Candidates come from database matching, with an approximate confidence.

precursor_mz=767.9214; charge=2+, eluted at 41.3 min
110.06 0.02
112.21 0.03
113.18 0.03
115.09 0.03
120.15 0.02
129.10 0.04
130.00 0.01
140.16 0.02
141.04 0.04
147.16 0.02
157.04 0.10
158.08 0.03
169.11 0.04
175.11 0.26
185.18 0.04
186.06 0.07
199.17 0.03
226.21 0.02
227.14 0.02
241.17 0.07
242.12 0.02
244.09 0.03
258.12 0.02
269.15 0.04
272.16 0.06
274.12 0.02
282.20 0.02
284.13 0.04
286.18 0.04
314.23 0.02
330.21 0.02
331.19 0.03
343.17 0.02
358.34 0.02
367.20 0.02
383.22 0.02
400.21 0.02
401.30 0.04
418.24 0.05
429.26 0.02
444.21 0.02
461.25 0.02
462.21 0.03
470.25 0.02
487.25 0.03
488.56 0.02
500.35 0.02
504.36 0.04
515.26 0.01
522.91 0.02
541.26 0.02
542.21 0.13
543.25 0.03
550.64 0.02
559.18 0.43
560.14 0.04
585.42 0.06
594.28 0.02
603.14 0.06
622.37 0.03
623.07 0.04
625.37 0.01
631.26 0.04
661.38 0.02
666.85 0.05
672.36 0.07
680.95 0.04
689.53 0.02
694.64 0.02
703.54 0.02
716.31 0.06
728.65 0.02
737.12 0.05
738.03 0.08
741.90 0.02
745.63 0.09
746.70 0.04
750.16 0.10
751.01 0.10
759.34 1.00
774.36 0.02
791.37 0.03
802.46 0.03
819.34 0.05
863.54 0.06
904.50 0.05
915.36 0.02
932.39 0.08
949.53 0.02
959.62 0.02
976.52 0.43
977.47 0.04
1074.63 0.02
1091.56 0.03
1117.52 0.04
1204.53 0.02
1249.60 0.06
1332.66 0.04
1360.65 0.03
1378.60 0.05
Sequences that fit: {"REGTDLFLK(cam)SGVR": 0.90}
PTMs: carbamidomethylation on K9
Formula: C66H111N21O21
Monoisotopic mass: 1533.8263 Da
Intensity explained: 59%
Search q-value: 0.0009
What each peak is: 759.34 (precursor-H2O++); 559.18 (b5); 976.52 (y8); 175.11 (y1); 542.21 (b5-NH3); 157.04 (y1-H2O); 932.39 (b8); 672.36 (b6); 863.54 (y7); 716.31 (y6); 1249.60 (y11); 819.34 (b7); 1378.60 (y12); 418.24 (y4); 1332.66 (a12); 129.10 (a1); 286.18 (b2); 977.47 (y8 13C); 560.14 (b5 13C); 1117.52 (b9); 269.15 (b2-NH3); 1091.56 (y9); 331.19 (y3); 543.25 (b5-NH3 13C); 791.37 (a7); 274.12 (y2); 120.15 (imm F); 444.21 (b4); 915.36 (b8-NH3)

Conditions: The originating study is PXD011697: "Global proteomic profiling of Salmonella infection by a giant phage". Biological source: Salmonella phage SPN3US. The sample: material: cells; medium: M9CA medium with glucose. The protein sample was treated with trypsin for digestion. MS/MS acquired on Orbitrap Fusion Lumos. Low-resolution MS/MS; allow 0.5 m/z on fragment masses.